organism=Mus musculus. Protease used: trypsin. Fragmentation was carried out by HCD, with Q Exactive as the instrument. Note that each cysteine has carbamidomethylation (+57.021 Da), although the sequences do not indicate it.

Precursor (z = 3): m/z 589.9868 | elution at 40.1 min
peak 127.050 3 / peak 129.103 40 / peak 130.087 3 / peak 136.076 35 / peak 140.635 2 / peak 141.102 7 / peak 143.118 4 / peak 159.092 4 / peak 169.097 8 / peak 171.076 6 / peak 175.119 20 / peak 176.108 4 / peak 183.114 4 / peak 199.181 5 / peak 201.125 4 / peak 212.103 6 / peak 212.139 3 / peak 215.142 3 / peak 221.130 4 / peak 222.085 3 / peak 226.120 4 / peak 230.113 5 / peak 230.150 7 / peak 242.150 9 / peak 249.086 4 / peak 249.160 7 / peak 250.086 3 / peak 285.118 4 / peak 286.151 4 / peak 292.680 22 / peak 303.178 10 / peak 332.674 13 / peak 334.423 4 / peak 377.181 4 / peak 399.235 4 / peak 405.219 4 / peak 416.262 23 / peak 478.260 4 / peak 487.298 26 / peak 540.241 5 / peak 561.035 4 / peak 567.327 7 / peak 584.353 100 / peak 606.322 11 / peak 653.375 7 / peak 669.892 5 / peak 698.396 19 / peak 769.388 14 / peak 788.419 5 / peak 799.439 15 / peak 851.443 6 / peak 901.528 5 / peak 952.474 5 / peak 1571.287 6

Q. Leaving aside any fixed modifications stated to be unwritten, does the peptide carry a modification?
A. None to report.

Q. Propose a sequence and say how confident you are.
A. TKFTQYLSTNPALQR
Match probability: 98%

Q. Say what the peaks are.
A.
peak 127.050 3 [?] / peak 129.103 40 [?] / peak 130.087 3 [?] / peak 136.076 35 [immonium Y] / peak 140.635 2 [?] / peak 141.102 7 [internal PA-CO] / peak 143.118 4 [?] / peak 159.092 4 [?] / peak 169.097 8 [internal PA] / peak 171.076 6 [?] / peak 175.119 20 [y1] / peak 176.108 4 [?] / peak 183.114 4 [internal LS-H2O] / peak 199.181 5 [?] / peak 201.125 4 [internal LS] / peak 212.103 6 [internal NP] / peak 212.139 3 [b2-H2O] / peak 215.142 3 [?] / peak 221.130 4 [?] / peak 222.085 3 [?] / peak 226.120 4 [?] / peak 230.113 5 [internal TQ] / peak 230.150 7 [b2] / peak 242.150 9 [internal LQ] / peak 249.086 4 [?] / peak 249.160 7 [?] / peak 250.086 3 [?] / peak 285.118 4 [?] / peak 286.151 4 [y2-NH3] / peak 292.680 22 [y5++] / peak 303.178 10 [y2] / peak 332.674 13 [?] / peak 334.423 4 [?] / peak 377.181 4 [internal FTQ] / peak 399.235 4 [y3-NH3] / peak 405.219 4 [?] / peak 416.262 23 [y3] / peak 478.260 4 [?] / peak 487.298 26 [y4] / peak 540.241 5 [?] / peak 561.035 4 [?] / peak 567.327 7 [y5-NH3] / peak 584.353 100 [y5] / peak 606.322 11 [b5] / peak 653.375 7 [?] / peak 669.892 5 [?] / peak 698.396 19 [y6] / peak 769.388 14 [b6] / peak 788.419 5 [b14-H2O++] / peak 799.439 15 [y7] / peak 851.443 6 [?] / peak 901.528 5 [?] / peak 952.474 5 [b8-NH3] / peak 1571.287 6 [?]